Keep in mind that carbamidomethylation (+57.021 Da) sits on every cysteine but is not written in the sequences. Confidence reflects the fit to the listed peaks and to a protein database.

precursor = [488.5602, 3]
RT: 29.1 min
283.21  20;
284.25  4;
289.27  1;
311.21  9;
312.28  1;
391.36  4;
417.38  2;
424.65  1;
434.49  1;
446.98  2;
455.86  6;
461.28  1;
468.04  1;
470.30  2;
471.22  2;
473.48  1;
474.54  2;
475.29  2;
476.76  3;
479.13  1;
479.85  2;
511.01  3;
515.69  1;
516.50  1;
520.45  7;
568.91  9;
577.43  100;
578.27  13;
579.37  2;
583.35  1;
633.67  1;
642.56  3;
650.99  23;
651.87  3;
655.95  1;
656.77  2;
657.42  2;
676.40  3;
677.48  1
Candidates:
  YFNEEHQVQNR (near certain, 99%)
Modifications: none
Formula: C63H90N20O21
Calculated monoisotopic mass: 1462.6589 Da
Precursor error: -0.1 ppm
Matched intensity: 70%
Measured neutral mass: 1462.659 Da
Peaks accounted for:
283.21: a2
311.21: b2
391.36: y6^2
417.38: y3
455.86: y7^2
520.45: y8^2
577.43: y9^2
650.99: y10^2

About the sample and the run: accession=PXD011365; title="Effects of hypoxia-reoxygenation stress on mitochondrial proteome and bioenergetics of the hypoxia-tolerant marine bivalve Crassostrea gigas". The biological material was derived from Magallana gigas. Sample conditions: material: gill mitochondria; extract: phosphoprotein-enriched mitochondrial proteins. The peptides come from proteins digested with trypsin. Fragmented by CID. Expect fragment mass errors of up to 0.5 m/z.